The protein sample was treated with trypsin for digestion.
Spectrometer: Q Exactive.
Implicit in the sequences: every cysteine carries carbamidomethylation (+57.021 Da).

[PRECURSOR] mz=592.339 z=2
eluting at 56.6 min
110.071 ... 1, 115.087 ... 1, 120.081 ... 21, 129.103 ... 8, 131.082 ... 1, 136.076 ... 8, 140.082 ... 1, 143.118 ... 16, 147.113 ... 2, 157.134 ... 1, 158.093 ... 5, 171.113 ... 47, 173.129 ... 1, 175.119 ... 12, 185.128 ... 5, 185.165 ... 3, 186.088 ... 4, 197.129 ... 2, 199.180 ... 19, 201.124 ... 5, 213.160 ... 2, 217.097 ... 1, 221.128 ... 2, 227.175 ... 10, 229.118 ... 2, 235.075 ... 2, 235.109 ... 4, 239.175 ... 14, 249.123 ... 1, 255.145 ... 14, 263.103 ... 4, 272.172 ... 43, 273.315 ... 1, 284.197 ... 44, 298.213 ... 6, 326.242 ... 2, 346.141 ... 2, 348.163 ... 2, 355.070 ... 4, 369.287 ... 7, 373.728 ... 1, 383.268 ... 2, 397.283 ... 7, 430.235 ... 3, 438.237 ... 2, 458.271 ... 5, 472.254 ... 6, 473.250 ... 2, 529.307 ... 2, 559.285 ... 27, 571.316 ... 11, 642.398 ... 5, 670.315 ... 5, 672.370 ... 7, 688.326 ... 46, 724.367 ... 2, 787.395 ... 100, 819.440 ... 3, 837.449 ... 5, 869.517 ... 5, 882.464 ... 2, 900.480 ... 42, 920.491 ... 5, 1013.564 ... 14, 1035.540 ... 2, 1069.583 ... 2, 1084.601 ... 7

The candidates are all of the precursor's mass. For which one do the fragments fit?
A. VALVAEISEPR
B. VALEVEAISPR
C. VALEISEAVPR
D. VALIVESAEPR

D = VALIVESAEPR. Matching the b and y ions to the spectrum gives 8 for A, 8 for B, 8 for C and 12 for D.

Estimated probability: 99%
Explained peaks:
  175.119 y1
  272.172 y2
  472.254 y4
  559.285 y5
  688.326 y6
  787.395 y7
  900.480 y8
  1013.564 y9
  1084.601 y10
  171.113 b2
  284.197 b3
  397.283 b4
  158.093 y1-NH3
  255.145 y2-NH3
  670.315 y6-H2O
  882.464 y8-H2O
  143.118 a2
  369.287 a4
  157.134 internal AL-CO
  185.128 internal AL
  185.165 internal IV-CO
  199.180 internal LI-CO
  201.124 internal VE-CO
  213.160 internal IV
  227.175 internal LI
  229.118 internal VE
  298.213 internal ALI
  326.242 internal LIV